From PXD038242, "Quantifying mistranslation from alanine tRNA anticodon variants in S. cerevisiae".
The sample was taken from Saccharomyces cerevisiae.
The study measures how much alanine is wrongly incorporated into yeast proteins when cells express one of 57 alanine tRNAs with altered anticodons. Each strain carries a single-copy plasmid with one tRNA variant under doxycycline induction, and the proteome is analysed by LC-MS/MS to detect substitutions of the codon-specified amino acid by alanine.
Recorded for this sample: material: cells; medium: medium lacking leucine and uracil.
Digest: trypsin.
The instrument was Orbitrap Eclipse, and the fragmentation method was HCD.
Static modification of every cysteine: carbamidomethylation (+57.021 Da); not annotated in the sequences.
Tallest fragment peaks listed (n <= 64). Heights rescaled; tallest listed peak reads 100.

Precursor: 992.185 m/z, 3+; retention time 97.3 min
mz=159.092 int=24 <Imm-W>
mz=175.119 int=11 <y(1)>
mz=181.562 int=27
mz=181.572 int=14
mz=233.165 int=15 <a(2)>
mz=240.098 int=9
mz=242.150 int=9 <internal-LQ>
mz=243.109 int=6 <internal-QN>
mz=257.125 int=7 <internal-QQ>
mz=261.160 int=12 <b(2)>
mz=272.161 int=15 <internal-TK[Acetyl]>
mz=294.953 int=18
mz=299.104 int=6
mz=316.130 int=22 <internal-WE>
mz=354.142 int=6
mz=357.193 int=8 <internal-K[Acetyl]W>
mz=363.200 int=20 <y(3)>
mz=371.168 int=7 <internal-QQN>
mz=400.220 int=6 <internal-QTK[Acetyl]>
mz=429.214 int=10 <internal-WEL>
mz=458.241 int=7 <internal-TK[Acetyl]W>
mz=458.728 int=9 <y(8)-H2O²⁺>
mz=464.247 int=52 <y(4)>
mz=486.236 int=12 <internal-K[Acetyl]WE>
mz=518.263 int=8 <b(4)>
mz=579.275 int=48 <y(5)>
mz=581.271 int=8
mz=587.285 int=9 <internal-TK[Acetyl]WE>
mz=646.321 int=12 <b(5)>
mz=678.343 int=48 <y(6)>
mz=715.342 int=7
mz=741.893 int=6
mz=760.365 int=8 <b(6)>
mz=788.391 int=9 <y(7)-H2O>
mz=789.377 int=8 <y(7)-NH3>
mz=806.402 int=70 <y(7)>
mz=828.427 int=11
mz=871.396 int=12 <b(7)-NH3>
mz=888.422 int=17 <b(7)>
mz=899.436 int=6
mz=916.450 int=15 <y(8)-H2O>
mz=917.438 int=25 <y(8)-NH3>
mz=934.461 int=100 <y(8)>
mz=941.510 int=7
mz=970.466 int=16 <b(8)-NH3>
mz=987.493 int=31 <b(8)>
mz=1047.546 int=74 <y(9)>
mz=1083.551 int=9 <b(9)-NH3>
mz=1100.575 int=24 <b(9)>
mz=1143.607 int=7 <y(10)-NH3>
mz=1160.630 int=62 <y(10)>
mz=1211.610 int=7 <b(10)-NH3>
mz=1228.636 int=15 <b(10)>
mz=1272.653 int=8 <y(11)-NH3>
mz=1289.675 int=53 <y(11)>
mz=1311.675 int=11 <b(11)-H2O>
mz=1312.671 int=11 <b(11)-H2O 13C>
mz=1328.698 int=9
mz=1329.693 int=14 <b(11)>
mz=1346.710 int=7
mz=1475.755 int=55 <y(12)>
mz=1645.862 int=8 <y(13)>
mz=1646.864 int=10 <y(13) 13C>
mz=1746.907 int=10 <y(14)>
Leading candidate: FLEQQNQVLQTK[Acetyl]WELLQQVDTSTR
Match confidence: almost certain, 99%
Mods: acetylation on K12 | Chemical formula: C131H208N36O43 | Calculated mass: 2973.5196 Da | Share of listed intensity explained: 88% | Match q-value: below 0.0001 | Observed mass: 2973.533 Da | Residues the ladder does not order: F1-L2, E3-Q4, S22-T23